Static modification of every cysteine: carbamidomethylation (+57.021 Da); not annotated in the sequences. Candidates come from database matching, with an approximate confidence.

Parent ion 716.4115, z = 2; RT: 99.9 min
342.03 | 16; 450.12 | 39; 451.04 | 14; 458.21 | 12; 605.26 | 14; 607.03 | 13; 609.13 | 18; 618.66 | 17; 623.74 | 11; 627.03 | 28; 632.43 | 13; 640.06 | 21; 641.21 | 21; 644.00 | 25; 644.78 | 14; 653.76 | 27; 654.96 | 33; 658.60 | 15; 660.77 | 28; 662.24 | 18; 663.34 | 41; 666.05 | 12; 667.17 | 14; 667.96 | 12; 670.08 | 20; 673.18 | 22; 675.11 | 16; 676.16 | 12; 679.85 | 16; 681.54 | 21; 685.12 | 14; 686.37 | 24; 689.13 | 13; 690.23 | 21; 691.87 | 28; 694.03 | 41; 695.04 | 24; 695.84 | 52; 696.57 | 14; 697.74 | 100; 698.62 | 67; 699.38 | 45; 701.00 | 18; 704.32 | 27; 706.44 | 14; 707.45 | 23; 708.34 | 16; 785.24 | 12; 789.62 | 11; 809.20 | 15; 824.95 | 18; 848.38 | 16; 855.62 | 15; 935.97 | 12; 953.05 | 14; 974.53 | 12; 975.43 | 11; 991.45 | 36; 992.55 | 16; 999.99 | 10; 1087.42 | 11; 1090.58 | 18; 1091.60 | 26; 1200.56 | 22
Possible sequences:
1. DLIVGETVFILGR (prob. 99%)
Mods: none; Chemical formula: C66H110N16O19; Neutral mass: 1430.808 Da; Order not fixed by the main ion series: D1-I3, G5-E6, G12-R13
What each peak is:
mz,ion
991.45,y9
627.03,b6
704.32,y6
707.45,prec-H2O^2
1200.56,b11
1090.58,y10
609.13,b6-H2O
992.55,y9+i
342.03,b3
605.26,y5
458.21,y4
974.53,b9 or y9-NH3
1087.42,b10

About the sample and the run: The sample was prepared from Pieris rapae rapae. Digestion enzyme: trypsin. Spectra were recorded on Orbitrap Fusion Lumos using CID fragmentation. Low-resolution MS/MS; allow 0.5 m/z on fragment masses.